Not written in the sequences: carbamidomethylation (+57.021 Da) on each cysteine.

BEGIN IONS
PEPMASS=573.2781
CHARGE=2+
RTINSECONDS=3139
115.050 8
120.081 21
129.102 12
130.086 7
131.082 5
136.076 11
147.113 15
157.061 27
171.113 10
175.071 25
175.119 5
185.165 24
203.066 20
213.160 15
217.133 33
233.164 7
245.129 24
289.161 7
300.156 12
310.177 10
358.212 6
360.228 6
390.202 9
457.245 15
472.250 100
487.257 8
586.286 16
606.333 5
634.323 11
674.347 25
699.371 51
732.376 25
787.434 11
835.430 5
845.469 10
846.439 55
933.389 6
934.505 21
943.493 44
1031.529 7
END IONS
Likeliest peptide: SDPFLEFYK
Estimated confidence: secure
Next best: none
PTMs: none
Chemical formula: C56H76N10O16
Theoretical neutral mass: 1144.5441 Da
Mass error: -2.1 ppm
Share of listed intensity explained: 67%
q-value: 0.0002
Stretches of unproven order: S1-D2
What each peak is:
* 120.08 = imm(F)
* 129.10 = y_1-H2O
* 130.09 = y_1-NH3
* 136.08 = imm(Y)
* 147.11 = y_1
* 175.07 = a_2
* 203.07 = b_2
* 217.13 = PF-CO internal
* 245.13 = PF internal
* 310.18 = y_2
* 358.21 = PFL internal
* 390.20 = FLE internal
* 457.25 = y_3
* 472.25 = y_7++
* 487.26 = PFLE internal
* 586.29 = y_4
* 634.32 = PFLEF internal
* 699.37 = y_5
* 846.44 = y_6
* 943.49 = y_7
Apparently also in the isolation window: LGELGSWLGGR (2+), giving b_2 171.11, y_1 175.12, y_3 289.16, b_3 300.16, y_7 732.38, y_8 845.47, y_10 1031.53

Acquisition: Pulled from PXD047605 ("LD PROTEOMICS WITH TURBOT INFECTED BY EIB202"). The sample derives from Scophthalmus maximus. The proteins had been digested by trypsin. Instrument: Q Exactive HF (fragmentation by HCD).